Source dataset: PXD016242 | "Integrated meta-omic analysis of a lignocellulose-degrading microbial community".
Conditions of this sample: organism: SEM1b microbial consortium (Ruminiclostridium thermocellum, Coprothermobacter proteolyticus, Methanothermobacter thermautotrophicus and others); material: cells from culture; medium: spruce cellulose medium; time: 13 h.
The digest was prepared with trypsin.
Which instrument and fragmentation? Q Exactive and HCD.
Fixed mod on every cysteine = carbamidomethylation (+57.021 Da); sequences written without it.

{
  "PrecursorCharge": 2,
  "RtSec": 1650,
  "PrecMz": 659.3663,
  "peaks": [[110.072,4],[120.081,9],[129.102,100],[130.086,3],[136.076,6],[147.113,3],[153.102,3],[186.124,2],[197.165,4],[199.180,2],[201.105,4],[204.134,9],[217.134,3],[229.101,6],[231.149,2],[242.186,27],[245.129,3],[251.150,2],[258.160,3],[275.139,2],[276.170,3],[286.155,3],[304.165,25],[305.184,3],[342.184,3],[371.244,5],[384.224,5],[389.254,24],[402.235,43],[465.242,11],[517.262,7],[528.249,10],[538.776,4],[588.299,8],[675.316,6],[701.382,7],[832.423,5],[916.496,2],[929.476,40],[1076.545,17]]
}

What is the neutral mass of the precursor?
1316.718 Da, which is the difference m/z − 1.00728 multiplied by 2.

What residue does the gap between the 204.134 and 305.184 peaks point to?
The difference is 101.050, which corresponds to threonine (T), residue mass 101.048.

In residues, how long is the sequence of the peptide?
Residues: 12.

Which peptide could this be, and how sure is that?
1. IKFPMLADPTGK (99%)

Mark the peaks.
y_1-H2O at 129.102, y_4 at 402.235, y_9 at 929.476, b_2 at 242.186, b_3 at 389.254, y_10 at 1076.545, y_9++ at 465.242, int(PMLAD) at 528.249, Imm-F at 120.081, y_2 at 204.134, y_6 at 588.299, y_5 at 517.262, y_7 at 701.382, int(PM) at 229.101, y_8 at 832.423, b_3-H2O at 371.244, y_4-H2O at 384.224, y_10++ at 538.776, int(PM-CO) at 201.105, int(PML) at 342.184, int(FP-CO) at 217.134, int(FP) at 245.129, y_1 at 147.113, int(KF) at 276.170, y_3 at 305.184, y_1-NH3 at 130.086, y_2-H2O at 186.124, b_8 at 916.496

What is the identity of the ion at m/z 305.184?
What appears at m/z 305.184 is y_3, namely the last 3 residues (TGK), charge 1+.

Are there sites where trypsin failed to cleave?
Missed cleavages: 1; C-terminal to K2.

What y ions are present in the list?
y1, y2, y3, y4, y5, y6, y7, y8, y9 and y10.

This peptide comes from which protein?
Alkyl hydroperoxide reductase C (ahpC, L7VM01, Thermoclostridium stercorarium), residues 92 to 103 (shared; other genes: 1).